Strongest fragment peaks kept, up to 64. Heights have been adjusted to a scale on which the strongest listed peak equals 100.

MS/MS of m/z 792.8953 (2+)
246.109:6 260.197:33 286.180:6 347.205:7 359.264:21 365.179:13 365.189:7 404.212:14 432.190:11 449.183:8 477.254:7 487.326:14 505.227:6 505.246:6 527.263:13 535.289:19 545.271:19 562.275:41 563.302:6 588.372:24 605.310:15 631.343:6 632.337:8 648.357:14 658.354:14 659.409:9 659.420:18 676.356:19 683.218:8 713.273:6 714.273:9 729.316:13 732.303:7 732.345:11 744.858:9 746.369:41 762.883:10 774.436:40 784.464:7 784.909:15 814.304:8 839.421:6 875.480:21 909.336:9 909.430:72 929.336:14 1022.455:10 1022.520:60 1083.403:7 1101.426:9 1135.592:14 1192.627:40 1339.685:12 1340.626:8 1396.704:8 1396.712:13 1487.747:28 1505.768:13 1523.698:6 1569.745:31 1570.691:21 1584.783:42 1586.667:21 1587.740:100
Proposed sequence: STGFGLIYDNLDAAK 99%
Mods: none; Chemical formula: C71H109N17O24; Calculated mass: 1583.7831 Da; Bonds covered: 9 of 14; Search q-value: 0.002; Neutral mass: 1583.776 Da
Labelled peaks: 404.212 [y4], 631.343 [y6 +NL], 746.369 [y7 +D], 909.430 [y8 +Y], 1022.520 [y9 +I], 1135.592 [y10 +L], 1192.627 [y11 +G], 1339.685 [y12 +F], 1396.712 [y13 +G], 246.109 [b3 +STG], 676.356 [b7], 839.421 [b8 +Y], 365.179 [y7-17^2], 432.190 [b5-18], 545.271 [b6-18], 658.354 [b7-18], 1584.783 [parent]

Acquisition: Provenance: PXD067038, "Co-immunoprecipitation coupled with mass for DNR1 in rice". Sample organism: Oryza sativa. Experimental condition: strain: Zhonghua 11; genotype: pAct::DNR1-Flag transgenic; treatment: anti-Flag co-immunoprecipitation of DNR1-Flag; extract: anti-Flag immunoprecipitate, gel band. The proteins had been digested by trypsin. These are CID spectra acquired on autoflex.